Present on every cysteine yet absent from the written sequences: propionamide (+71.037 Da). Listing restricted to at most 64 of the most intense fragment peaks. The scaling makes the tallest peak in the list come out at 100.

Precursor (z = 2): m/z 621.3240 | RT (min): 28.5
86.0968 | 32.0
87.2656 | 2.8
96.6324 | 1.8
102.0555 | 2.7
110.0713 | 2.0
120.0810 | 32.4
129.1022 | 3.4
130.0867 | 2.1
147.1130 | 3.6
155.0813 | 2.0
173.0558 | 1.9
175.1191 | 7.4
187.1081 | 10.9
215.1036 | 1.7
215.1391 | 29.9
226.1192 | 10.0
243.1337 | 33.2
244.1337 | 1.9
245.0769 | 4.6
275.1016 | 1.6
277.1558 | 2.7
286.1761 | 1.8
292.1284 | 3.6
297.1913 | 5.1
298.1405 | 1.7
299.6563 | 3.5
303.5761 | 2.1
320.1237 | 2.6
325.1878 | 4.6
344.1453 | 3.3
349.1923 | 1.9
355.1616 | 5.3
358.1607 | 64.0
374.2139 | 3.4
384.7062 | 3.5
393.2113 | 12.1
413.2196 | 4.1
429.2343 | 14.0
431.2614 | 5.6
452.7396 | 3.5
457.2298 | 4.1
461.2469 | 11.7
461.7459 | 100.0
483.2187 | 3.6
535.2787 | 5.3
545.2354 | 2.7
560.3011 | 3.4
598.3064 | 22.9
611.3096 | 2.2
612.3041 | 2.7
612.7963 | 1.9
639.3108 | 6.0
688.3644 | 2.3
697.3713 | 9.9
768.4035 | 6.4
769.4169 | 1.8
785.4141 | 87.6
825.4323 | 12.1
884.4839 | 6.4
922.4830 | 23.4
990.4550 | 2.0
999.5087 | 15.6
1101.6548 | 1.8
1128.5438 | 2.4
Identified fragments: 147.1130 y_1; 431.2614 y_4; 560.3011 y_5; 688.3644 y_6; 785.4141 y_7; 393.2113 y_7^2+; 884.4839 y_8; 999.5087 y_9; 1128.5438 y_10; 243.1337 b_2; 358.1607 b_3; 457.2298 b_4; 129.1022 y_1-18; 130.0867 y_1-17; 286.1761 y_3-17; 215.1391 a_2; 429.2343 a_4; 187.1081 internal-DV-28; 215.1036 internal-DV; 226.1192 internal-PQ; 245.0769 internal-ED; 325.1878 internal-VPQ; 344.1453 internal-EDV; 355.1616 internal-PQE; 483.2187 internal-PQEQ; 639.3108 internal-PQEQGV; 86.0968 imm L/I; 102.0555 imm E
Possible sequences:
1. LEDVPQEQGVK: 99%
Mods: none | Mass error: +2.8 ppm | Protein match: Epidermal growth factor receptor kinase substrate 8-like protein 2 (EPS8L2, G5E5T1) | Protein's organism: Bos taurus | Neutral mass: 1240.633 Da | Residues the ladder does not order: Q8-V10

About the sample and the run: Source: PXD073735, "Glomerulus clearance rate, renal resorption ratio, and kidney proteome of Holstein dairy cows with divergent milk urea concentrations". Derived from Bos taurus. Conditions of this sample: strain: German Holstein; material: kidney cortex and medulla; medium: total mixed ration, 15% crude protein. Digest: trypsin. Acquisition was done on Q Exactive HF.